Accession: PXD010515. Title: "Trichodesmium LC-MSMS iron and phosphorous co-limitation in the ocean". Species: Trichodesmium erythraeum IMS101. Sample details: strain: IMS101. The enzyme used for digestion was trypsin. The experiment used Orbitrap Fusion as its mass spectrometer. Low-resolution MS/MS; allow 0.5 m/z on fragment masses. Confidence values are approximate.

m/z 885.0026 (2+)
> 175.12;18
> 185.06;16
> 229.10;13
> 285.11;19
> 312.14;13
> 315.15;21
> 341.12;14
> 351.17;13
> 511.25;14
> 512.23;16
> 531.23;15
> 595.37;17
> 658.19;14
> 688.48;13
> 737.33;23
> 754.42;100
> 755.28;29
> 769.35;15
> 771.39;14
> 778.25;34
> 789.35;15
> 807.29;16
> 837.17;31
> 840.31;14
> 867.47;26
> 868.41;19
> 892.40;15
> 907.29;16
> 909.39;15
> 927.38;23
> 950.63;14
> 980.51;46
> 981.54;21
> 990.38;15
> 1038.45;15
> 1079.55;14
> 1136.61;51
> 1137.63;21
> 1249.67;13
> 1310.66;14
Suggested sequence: FIDSGLGVILPPSLANR [confident, 99%]
PTMs: none
Formula: C81H133N21O23
Mass error: +1.3 ppm
Cleavages seen: 7 of 16
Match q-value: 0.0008
Observed mass: 1767.991 Da
Order not shown by the fragments: F1-G5, P11-N16
Peak assignments:
y7 754.42
y11 1136.61
y9 980.51
y7 isotope 755.28
y8 867.47
y7-NH3 737.33
y9 isotope 981.54
y11 isotope 1137.63
y8 isotope 868.41
y1 175.12
b8 789.35
y10 1079.55
b8-H2O 771.39
y14-H2O(2+) 688.48
y12 1249.67